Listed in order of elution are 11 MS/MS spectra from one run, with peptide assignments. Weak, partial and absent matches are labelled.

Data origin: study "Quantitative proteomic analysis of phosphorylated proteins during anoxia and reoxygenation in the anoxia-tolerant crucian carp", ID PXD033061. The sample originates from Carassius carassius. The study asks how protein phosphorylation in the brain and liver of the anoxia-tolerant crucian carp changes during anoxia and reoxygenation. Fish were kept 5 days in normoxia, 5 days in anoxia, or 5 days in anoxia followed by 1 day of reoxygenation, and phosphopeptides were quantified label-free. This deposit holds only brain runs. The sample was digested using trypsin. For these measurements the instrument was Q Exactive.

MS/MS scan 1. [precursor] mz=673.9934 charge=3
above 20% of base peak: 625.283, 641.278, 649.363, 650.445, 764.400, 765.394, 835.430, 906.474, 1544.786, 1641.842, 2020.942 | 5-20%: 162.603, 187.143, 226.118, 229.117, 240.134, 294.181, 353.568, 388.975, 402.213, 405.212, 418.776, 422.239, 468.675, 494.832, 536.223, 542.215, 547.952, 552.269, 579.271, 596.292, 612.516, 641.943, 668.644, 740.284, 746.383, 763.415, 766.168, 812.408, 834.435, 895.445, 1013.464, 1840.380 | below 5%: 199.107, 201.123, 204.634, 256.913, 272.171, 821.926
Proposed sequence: VEKPQGSGDDTAAN[Deamidated]NIQFK
Confidence: leaning, 80%
Other candidates: none of these (doubtful, 20%)
Peak assignments:
y2: 294.181
y3: 422.239
y5: 649.363
y6: 764.400
y7: 835.430
y8: 906.474
b2: 229.117
b10: 1013.464
y3-NH3: 405.212
b8-H2O: 765.394
a2: 201.123
internal PQ: 226.118

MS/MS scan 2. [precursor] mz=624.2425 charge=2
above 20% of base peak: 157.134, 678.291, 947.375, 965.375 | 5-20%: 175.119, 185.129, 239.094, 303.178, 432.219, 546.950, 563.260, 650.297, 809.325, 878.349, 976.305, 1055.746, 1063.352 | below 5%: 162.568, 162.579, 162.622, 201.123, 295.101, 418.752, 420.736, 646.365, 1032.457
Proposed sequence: ALSS[Phospho]MDMEQR
Confidence: fairly confident, 90%
Other candidates: ALS[Phospho]SMDMEQR (doubtful, 10%)
Too few site-determining ions to place the modification firmly.
Chemical formula: C45H79N14O21PS2 | Cleavages seen: 7 of 9 | Termini: one end was not made by the enzyme
Peak assignments, assuming the first:
y1: 175.119
y2: 303.178
y3: 432.219
y4: 563.260
y5: 678.291
y6: 809.325
y8: 1063.352
b2: 185.129
y7-H3PO4: 878.349
y8-H3PO4: 965.375
a2: 157.134
internal LS: 201.123

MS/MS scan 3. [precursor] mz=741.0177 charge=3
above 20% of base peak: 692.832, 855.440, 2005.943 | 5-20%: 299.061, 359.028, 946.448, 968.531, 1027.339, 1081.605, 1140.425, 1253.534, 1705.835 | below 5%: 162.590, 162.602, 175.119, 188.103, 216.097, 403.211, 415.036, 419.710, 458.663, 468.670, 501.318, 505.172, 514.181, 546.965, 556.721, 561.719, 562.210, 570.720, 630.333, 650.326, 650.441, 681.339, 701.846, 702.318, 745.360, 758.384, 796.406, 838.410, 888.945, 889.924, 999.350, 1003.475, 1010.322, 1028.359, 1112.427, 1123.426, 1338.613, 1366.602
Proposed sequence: unidentified

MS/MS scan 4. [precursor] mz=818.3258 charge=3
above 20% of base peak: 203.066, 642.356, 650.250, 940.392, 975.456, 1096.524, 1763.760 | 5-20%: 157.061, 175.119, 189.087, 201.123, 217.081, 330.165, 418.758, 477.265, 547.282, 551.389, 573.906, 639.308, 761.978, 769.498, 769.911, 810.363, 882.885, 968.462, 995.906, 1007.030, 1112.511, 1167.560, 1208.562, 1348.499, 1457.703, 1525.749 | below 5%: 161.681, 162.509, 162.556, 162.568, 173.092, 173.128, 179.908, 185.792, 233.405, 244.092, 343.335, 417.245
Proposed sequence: SDAGDEN[Deamidated]GSDNFMHSMDPQLER
Confidence: fairly confident, 85%
Other candidates: none of these (doubtful, 15%)
Chemical formula: C97H145N29O42S2 | Cleavages seen: 7 of 21
Peak assignments:
y1: 175.119
y3: 417.245
y5: 642.356
y8: 975.456
y9: 1112.511
y15: 1763.760
b2: 203.066
y17-NH3²⁺: 995.906
internal DAG: 244.092

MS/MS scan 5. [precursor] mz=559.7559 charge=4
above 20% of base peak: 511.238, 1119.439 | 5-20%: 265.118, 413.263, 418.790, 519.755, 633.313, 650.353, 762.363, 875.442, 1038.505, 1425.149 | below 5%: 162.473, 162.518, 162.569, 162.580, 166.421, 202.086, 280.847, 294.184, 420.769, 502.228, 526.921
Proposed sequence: YESEKNN[Deamidated]GAGFYLEHMAFK
Confidence: leaning, 75%
Other candidates: YESEKN[Deamidated]NGAGFYLEHMAFK (doubtful, 15%)
Peak assignments, assuming the first:
y2: 294.184
y5: 633.313
y6: 762.363
y7: 875.442
y8: 1038.505
y8²⁺: 519.755
y8-NH3²⁺: 511.238
a2: 265.118

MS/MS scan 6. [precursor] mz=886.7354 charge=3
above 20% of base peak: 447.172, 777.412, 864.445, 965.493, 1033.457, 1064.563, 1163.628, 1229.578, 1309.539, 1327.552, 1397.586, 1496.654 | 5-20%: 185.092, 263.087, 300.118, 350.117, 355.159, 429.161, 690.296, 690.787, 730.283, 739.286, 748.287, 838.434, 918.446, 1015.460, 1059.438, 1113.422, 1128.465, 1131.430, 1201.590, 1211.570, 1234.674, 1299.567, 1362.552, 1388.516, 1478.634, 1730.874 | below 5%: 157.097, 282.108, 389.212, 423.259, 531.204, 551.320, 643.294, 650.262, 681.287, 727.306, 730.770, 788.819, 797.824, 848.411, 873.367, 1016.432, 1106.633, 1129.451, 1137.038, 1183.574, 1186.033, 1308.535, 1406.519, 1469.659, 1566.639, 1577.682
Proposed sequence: GTENEEGC[Carbamidomethyl]ADSPATAAVMSPEQYIK as its M+3 isotope
Confidence: tentative, 50%
Other candidates: none of these (tentative, 50%)
Peak assignments:
y3: 423.259
y4: 551.320
y6: 777.412
y6²⁺: 389.212
y7: 864.445
y24²⁺: 1299.567
b5: 531.204

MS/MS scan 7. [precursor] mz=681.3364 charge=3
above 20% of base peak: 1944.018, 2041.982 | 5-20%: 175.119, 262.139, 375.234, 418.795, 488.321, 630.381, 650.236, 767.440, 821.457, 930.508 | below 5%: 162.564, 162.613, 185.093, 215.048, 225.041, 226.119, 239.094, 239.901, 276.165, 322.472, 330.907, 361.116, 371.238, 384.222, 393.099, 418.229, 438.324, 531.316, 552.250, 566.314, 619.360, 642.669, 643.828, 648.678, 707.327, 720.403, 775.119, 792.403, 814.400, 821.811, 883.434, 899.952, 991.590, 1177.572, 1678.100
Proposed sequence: RTLS[Phospho]TSGESLYHVLGVDK
Confidence: tentative, 40%
Other candidates: RTLSTS[Phospho]GESLYHVLGVDK (doubtful, 30%); RTLST[Phospho]SGESLYHVLGVDK (doubtful, 20%); RTLSTSGES[Phospho]LYHVLGVDK (doubtful, 5%)
Too few site-determining ions to place the modification firmly.
Peak assignments, assuming the first:
y2: 262.139
y4: 418.229
y5: 531.316
y6: 630.381
y7: 767.440
y7²⁺: 384.222
y8: 930.508
b3: 371.238
b8-H3PO4: 814.400
b11-H3PO4: 1177.572
b15-H3PO4²⁺: 792.403
parent-H3PO4³⁺: 648.678
parent: 2041.982

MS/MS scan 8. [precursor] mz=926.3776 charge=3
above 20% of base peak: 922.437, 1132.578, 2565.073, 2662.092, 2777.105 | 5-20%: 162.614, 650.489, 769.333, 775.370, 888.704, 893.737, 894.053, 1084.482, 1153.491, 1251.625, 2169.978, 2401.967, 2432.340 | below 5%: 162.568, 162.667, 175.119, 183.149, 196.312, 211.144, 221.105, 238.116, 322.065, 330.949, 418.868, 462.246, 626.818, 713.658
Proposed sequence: DPYHS[Phospho]DEEYYEHPLFSPEWTR
Confidence: tentative, 45%
Other candidates: DPYHSDEEY[Phospho]YEHPLFSPEWTR (doubtful, 15%); DPYHSDEEYY[Phospho]EHPLFSPEWTR (doubtful, 15%); DPY[Phospho]HSDEEYYEHPLFSPEWTR (doubtful, 15%)
Too few site-determining ions to place the modification firmly.
Peak assignments, assuming the first:
y1: 175.119
y3: 462.246
y6: 775.370
y7: 922.437
y9: 1132.578
y18: 2401.967
y19: 2565.073
y20: 2662.092
y10-H2O: 1251.625
y10-NH3²⁺: 626.818
parent: 2777.105
internal PL-CO: 183.149
internal PL: 211.144

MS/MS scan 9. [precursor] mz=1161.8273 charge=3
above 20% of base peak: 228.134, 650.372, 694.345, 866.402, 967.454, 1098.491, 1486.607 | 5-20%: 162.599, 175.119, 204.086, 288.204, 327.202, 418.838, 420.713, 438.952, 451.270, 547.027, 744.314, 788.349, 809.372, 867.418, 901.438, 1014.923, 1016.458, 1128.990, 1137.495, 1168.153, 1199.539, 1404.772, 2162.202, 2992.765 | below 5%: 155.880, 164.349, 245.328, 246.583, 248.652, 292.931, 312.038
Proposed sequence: LNVPET[Phospho]MTEVLDVSDEEGEDTMTGDGGEYLR as its M+2 isotope
Confidence: doubtful, 35%
Other candidates: LNVPETMT[Phospho]EVLDVSDEEGEDTMTGDGGEYLR as its M+2 isotope (doubtful, 25%); LNVPETMTEVLDVS[Phospho]DEEGEDTMTGDGGEYLR as its M+2 isotope (doubtful, 25%)
Too few site-determining ions to place the modification firmly.
Peak assignments, assuming the first:
y1: 175.119
y2: 288.204
y3: 451.270
y6: 694.345
y7: 809.372
y8: 866.402
y9: 967.454
y10: 1098.491
y11: 1199.539
b2: 228.134
b3: 327.202

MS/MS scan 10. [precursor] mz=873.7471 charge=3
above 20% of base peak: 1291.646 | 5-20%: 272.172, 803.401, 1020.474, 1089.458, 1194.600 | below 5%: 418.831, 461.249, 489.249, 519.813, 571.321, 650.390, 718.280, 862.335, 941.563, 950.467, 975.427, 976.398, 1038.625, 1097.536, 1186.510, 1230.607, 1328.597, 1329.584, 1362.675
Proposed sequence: LPSPQN[Deamidated]S[Phospho]GLNPAAPPFFPSFAEPR
Confidence: leaning, 70%
Other candidates: LPSPQ[Deamidated]NS[Phospho]GLNPAAPPFFPSFAEPR (doubtful, 15%); LPSPQNS[Phospho]GLN[Deamidated]PAAPPFFPSFAEPR (doubtful, 5%)
Peak assignments, assuming the first:
y2: 272.172
y7: 803.401
y8: 950.467
y9: 1097.536
y10: 1194.600
y11: 1291.646
y12: 1362.675
b8: 862.335
b9: 975.427
b10: 1089.458
b11: 1186.510
b13: 1328.597
b13-H3PO4: 1230.607
internal PPFF: 489.249

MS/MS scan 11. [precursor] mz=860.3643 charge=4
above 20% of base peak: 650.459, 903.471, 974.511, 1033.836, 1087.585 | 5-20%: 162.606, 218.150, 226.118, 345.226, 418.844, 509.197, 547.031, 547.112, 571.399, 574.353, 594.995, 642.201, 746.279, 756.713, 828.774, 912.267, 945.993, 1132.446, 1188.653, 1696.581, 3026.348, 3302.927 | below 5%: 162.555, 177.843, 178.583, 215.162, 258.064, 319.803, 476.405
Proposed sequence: HSHM[Oxidation]S[Phospho]S[Phospho]SGS[Phospho]INMLESPQLATLADDVTAALAK
Confidence: doubtful, 10%
Other candidates: HSHM[Oxidation]SS[Phospho]S[Phospho]GS[Phospho]INMLESPQLATLADDVTAALAK (doubtful, 10%); HSHM[Oxidation]S[Phospho]S[Phospho]S[Phospho]GSINMLESPQLATLADDVTAALAK (doubtful, 10%); HSHM[Oxidation]S[Phospho]SS[Phospho]GS[Phospho]INMLESPQLATLADDVTAALAK (doubtful, 10%); none of these (tentative, 60%)
Too few site-determining ions to place the modification firmly.
Peak assignments, assuming the first:
y2: 218.150
y6: 574.353
y9: 903.471
y10: 974.511
y11: 1087.585
y12: 1188.653
b4: 509.197
b12²⁺: 756.713
b17²⁺: 1033.836
b11-H3PO4²⁺: 642.201
b14-H3PO4²⁺: 828.774
b15-H2O²⁺: 912.267
internal PQ: 226.118